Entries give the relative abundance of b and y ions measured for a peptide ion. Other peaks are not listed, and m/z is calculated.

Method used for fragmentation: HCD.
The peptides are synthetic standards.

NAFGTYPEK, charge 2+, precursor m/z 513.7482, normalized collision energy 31
	147.113 0.12 (y1+)
	186.087 0.38 (b2+)
	276.155 0.05 (y2+)
	333.156 0.17 (b3+)
	373.208 1.00 (y3+)
	390.177 0.02 (b4+)
	421.208 0.03 (y7++)
	536.271 0.17 (y4+)
	637.319 0.09 (y5+)
	694.341 0.68 (y6+)
	841.409 0.72 (y7+)
	912.446 0.06 (y8+)

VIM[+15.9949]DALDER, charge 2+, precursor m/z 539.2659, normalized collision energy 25
	175.119 0.03 (y1+)
	213.160 0.42 (b2+)
	304.162 0.28 (y2+)
	360.195 0.15 (b3+)
	419.188 0.11 (y3+)
	433.190 0.44 (y7++)
	475.222 0.05 (b4+)
	489.732 0.44 (y8++)
	532.273 0.16 (y4+)
	546.259 0.07 (b5+)
	603.310 0.14 (y5+)
	659.343 0.02 (b6+)
	718.337 0.40 (y6+)
	774.370 0.03 (b7+)
	865.372 1.00 (y7+)
	978.456 0.04 (y8+)

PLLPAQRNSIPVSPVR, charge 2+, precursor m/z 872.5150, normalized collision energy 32
	175.119 0.78 (y1+)
	211.144 1.00 (b2+)
	274.187 0.03 (y2+)
	324.228 0.30 (b3+)
	371.240 0.21 (y3+)
	421.281 0.04 (b4+)
	458.272 0.13 (y4+)
	545.822 0.04 (b10++)
	594.348 0.07 (b11++)
	626.860 0.04 (y11++)
	654.393 0.60 (y6+)
	687.399 0.05 (b13++)
	710.905 0.36 (y13++)
	767.447 0.18 (y14++)
	776.478 0.08 (b7+)
	823.989 0.05 (y15++)
	854.509 0.14 (y8+)
	890.521 0.04 (b8+)
	968.552 0.21 (y9+)
	977.553 0.06 (b9+)
	1090.637 0.34 (b10+)
	1286.758 0.09 (b12+)
	1373.790 0.09 (b13+)
	1569.911 0.10 (b15+)

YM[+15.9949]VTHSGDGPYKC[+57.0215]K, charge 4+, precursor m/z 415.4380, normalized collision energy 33
	147.113 0.21 (y1+)
	218.123 0.03 (y3++)
	299.655 0.02 (y4++)
	307.143 0.85 (y2+)
	311.106 0.16 (b2+)
	324.644 0.03 (b5++)
	348.181 0.32 (y5++)
	376.692 1.00 (y6++)
	383.510 0.21 (y10+++)
	410.174 0.05 (b3+)
	417.193 0.17 (y11+++)
	434.205 0.11 (y7++)
	435.238 0.41 (y3+)
	462.716 0.14 (y8++)
	482.695 0.09 (b9++)
	499.227 0.05 (y13+++)
	506.232 0.40 (y9++)
	511.222 0.05 (b4+)
	574.761 0.27 (y10++)
	598.302 0.47 (y4+)
	625.285 0.33 (y11++)
	674.819 0.04 (y12++)
	695.354 0.15 (y5+)
	752.376 0.23 (y6+)
	867.403 0.05 (y7+)
	924.424 0.07 (y8+)
	964.383 0.03 (b9+)
	1011.456 0.16 (y9+)

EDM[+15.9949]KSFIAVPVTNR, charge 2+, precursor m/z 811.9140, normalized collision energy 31
	175.119 0.07 (y1+)
	289.162 0.01 (y2+)
	390.210 0.06 (y3+)
	392.112 0.10 (b3+)
	489.278 0.02 (y4+)
	586.331 1.00 (y5+)
	607.239 0.06 (b5+)
	616.362 0.06 (y11++)
	685.399 0.23 (y6+)
	689.879 0.13 (y12++)
	747.393 0.05 (y13++)
	754.308 0.02 (b6+)
	756.436 0.56 (y7+)
	867.392 0.05 (b7+)
	869.520 0.37 (y8+)
	938.429 0.02 (b8+)
	1016.589 0.36 (y9+)
	1037.497 0.08 (b9+)
	1103.621 0.57 (y10+)
	1231.716 0.07 (y11+)

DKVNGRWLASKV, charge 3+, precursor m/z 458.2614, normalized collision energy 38
	118.086 1.00 (y1+)
	244.129 0.69 (b2+)
	246.181 0.45 (y2+)
	333.213 0.21 (y3+)
	335.685 0.07 (b6++)
	343.198 0.38 (b3+)
	404.250 0.10 (y4+)
	430.261 0.14 (y7++)
	458.772 0.14 (y8++)
	514.262 0.17 (b5+)
	515.793 0.59 (y9++)
	565.327 0.21 (y10++)
	670.363 0.28 (b6+)
	703.414 0.07 (y6+)
	916.536 0.10 (y8+)
	969.526 0.10 (b8+)
	1030.579 0.28 (y9+)
	1040.564 0.10 (b9+)

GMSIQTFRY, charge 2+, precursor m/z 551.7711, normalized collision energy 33
	182.081 0.05 (y1+)
	189.069 0.20 (b2+)
	276.101 0.23 (b3+)
	338.182 0.10 (y2+)
	357.682 0.02 (y5++)
	389.185 0.01 (b4+)
	485.251 0.14 (y3+)
	586.298 0.48 (y4+)
	714.357 1.00 (y5+)
	827.441 0.23 (y6+)
	914.473 0.71 (y7+)
	921.461 0.02 (b8+)

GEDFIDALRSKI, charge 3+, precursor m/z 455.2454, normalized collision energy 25
	132.102 0.02 (y1+)
	187.071 0.30 (b2+)
	302.098 0.10 (b3+)
	344.229 0.05 (y6++)
	347.229 0.01 (y3+)
	401.743 0.16 (y7++)
	449.167 0.02 (b4+)
	458.285 0.32 (y8++)
	503.330 0.03 (y4+)
	531.819 0.27 (y9++)
	562.251 0.01 (b5+)
	589.332 1.00 (y10++)
	616.414 0.04 (y5+)
	687.451 0.07 (y6+)
	802.478 0.22 (y7+)
	915.562 0.07 (y8+)

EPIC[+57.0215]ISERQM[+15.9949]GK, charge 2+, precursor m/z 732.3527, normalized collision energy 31
	147.113 0.17 (y1+)
	204.134 0.35 (y2+)
	227.103 0.17 (b2+)
	351.170 0.13 (y3+)
	479.228 0.04 (y4+)
	500.217 0.17 (b4+)
	562.763 0.48 (y9++)
	613.301 0.09 (b5+)
	619.305 0.22 (y10++)
	635.329 0.26 (y5+)
	659.300 0.13 (b11++)
	667.831 0.65 (y11++)
	764.372 0.17 (y6+)
	851.404 1.00 (y7+)
	964.488 0.48 (y8+)
	985.477 0.04 (b8+)
	1113.536 0.09 (b9+)
	1124.519 0.61 (y9+)
	1237.603 0.17 (y10+)
	1317.593 0.09 (b11+)

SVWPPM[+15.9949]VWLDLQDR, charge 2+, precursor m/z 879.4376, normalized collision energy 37
	175.119 0.51 (y1+)
	187.108 0.10 (b2+)
	290.146 0.07 (y2+)
	373.187 0.07 (b3+)
	418.204 0.09 (y3+)
	470.240 0.15 (b4+)
	473.243 0.04 (y7++)
	531.289 1.00 (y4+)
	644.821 0.26 (y10++)
	646.315 0.44 (y5+)
	693.348 0.65 (y11++)
	759.400 0.57 (y6+)
	945.479 0.91 (y7+)
	1044.547 0.66 (y8+)
	1191.583 0.09 (y9+)
	1288.635 0.21 (y10+)
	1385.688 0.13 (y11+)